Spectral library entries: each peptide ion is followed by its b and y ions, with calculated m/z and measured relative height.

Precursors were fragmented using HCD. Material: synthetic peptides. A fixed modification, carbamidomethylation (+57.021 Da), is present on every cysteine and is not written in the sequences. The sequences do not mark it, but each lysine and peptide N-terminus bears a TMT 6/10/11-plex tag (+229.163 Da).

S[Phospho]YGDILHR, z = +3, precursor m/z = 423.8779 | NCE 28
[156.593,10%] = y2++
[175.119,27%] = y1
[213.135,19%] = y3++
[269.677,19%] = y4++
[312.178,74%] = y2
[327.190,5%] = y5++
[355.701,2%] = y6++
[397.169,7%] = b1
[425.262,100%] = y3
[437.233,1%] = y7++
[538.346,20%] = y4
[560.232,6%] = b2
[617.253,11%] = b3
[653.373,10%] = y5
[710.394,3%] = y6
[732.280,66%] = b4
[845.364,15%] = b5
[958.448,2%] = b6

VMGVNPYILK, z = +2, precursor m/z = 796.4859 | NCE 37
[329.239,76%] = b1
[376.276,73%] = y1
[460.279,41%] = b2
[489.360,66%] = y2
[517.301,75%] = b3
[602.444,32%] = y3
[616.369,53%] = b4
[730.412,100%] = b5
[765.507,12%] = y4
[827.465,9%] = b6
[862.560,75%] = y5
[976.603,24%] = y6
[990.528,30%] = b7
[1103.612,21%] = b8
[1132.693,12%] = y8
[1216.696,9%] = b9
[1263.733,16%] = y9

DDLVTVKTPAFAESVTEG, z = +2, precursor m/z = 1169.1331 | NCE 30
[205.082,1%] = y2
[306.130,8%] = y3
[345.197,15%] = b1
[460.224,41%] = b2
[492.230,1%] = y5
[573.308,19%] = b3
[672.377,33%] = b4
[749.948,29%] = b10++
[773.424,16%] = b5
[823.482,43%] = b11++
[839.378,3%] = y8
[859.000,42%] = b12++
[872.493,17%] = b6
[923.522,90%] = b13++
[967.038,100%] = b14++
[1016.572,87%] = b15++
[1067.096,60%] = b16++
[1108.516,7%] = y11
[1131.617,65%] = b17++
[1229.751,21%] = b7
[1330.798,21%] = b8
[1465.774,12%] = y12
[1498.888,5%] = b10
[1564.842,5%] = y13
[1645.957,4%] = b11
[1665.890,11%] = y14
[1716.994,3%] = b12
[1764.958,3%] = y15
[1846.036,2%] = b13
[1878.042,4%] = y16

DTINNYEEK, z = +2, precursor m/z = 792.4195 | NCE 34
[345.197,99%] = b1
[376.276,100%] = y1
[446.245,85%] = b2
[505.318,69%] = y2
[559.329,55%] = b3
[634.361,50%] = y3
[673.372,41%] = b4
[787.415,47%] = b5
[797.424,40%] = y4
[911.467,27%] = y5
[950.478,23%] = b6
[1025.510,44%] = y6
[1079.521,24%] = b7
[1138.594,16%] = y7
[1208.563,21%] = b8
[1239.642,21%] = y8

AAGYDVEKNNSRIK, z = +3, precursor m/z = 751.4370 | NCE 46
[301.207,90%] = b1
[366.750,8%] = y4++
[372.244,36%] = b2
[376.276,58%] = y1
[429.266,41%] = b3
[489.360,25%] = y2
[592.329,15%] = b4
[707.356,100%] = b5
[732.493,15%] = y4
[773.477,17%] = y9++
[882.476,10%] = b12++
[935.467,13%] = b7
[960.579,11%] = y6

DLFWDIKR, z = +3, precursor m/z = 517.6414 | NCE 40
[175.119,64%] = y1
[266.692,4%] = y2++
[323.234,100%] = y3++
[345.197,56%] = b1
[380.748,6%] = y4++
[458.281,54%] = b2
[473.787,5%] = y5++
[532.377,2%] = y2
[547.321,7%] = y6++
[603.863,27%] = y7++
[605.350,55%] = b3
[645.461,4%] = y3
[688.903,13%] = b7++
[760.488,5%] = y4
[791.429,9%] = b4
[906.456,56%] = b5
[946.567,5%] = y5
[1019.540,4%] = b6
[1093.636,3%] = y6

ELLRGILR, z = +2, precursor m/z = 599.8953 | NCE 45
[175.119,100%] = y1
[288.203,8%] = y2
[359.213,42%] = b1
[364.250,1%] = y6++
[371.245,9%] = b4++
[399.755,8%] = b5++
[401.287,3%] = y3
[420.793,10%] = y7++
[456.297,2%] = b6++
[458.309,24%] = y4
[472.297,45%] = b2
[512.839,5%] = b7++
[585.381,29%] = b3
[741.482,6%] = b4
[840.578,5%] = y7
[911.588,5%] = b6

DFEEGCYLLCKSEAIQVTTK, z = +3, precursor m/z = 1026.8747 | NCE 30
[345.197,60%] = b1
[376.276,64%] = y1
[477.323,33%] = y2
[578.371,100%] = y3
[621.308,40%] = b3
[677.440,56%] = y4
[750.351,50%] = b4
[781.980,32%] = y10++
[805.498,83%] = y5
[861.995,50%] = y11++
[918.582,56%] = y6
[937.465,61%] = b11++
[967.403,20%] = b6
[975.079,22%] = y13++
[980.981,29%] = b12++
[989.619,55%] = y7
[1045.502,71%] = b13++
[1081.021,81%] = b14++
[1118.662,22%] = y8
[1130.466,19%] = b7
[1137.563,96%] = b15++
[1165.137,36%] = y16++
[1201.592,52%] = b16++
[1205.694,35%] = y9
[1229.658,22%] = y17++
[1243.550,26%] = b8
[1251.126,36%] = b17++
[1367.713,22%] = y19++